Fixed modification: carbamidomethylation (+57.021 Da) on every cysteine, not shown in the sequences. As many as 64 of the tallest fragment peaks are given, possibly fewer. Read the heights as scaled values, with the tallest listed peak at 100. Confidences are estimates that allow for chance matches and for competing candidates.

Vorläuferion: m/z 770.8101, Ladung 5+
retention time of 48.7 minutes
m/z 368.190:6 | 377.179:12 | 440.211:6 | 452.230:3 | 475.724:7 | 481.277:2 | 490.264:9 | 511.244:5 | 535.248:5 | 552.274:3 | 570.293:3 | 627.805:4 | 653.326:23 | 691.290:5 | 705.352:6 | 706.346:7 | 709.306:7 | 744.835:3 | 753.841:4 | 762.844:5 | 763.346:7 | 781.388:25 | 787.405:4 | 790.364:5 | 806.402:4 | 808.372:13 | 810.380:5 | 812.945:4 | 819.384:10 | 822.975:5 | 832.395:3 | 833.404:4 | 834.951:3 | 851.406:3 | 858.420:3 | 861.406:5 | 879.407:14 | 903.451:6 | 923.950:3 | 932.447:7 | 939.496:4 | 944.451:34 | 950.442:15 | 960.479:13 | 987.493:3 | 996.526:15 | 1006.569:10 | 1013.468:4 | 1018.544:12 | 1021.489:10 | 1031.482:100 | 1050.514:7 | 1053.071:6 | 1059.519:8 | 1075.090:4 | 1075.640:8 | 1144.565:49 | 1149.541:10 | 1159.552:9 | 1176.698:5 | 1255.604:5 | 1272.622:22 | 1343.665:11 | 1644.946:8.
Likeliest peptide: GPNSITPNILKPDLIAPGVNILAAWTGAAGPTGLASDSR + an aluminium ion in place of three protons (+23.958 Da) (site open) 40%
Fragment assignments: y3 = 377.179; y9^2 = 452.230; y5 = 535.248; b6-H2O = 552.274; b6 = 570.293; y7 = 705.352; b8 = 781.388; y8 = 806.402; b16^2 = 834.951; y9 = 903.451; y10 = 960.479; b20^2 = 1018.544; b21^2 = 1075.090; y13 = 1159.552

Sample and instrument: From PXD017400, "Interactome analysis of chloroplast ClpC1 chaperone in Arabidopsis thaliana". The sample was taken from Arabidopsis thaliana. The sample: material: rosette leaf, StrepTactin affinity eluate. Digest: trypsin. Spectrometer: Q Exactive.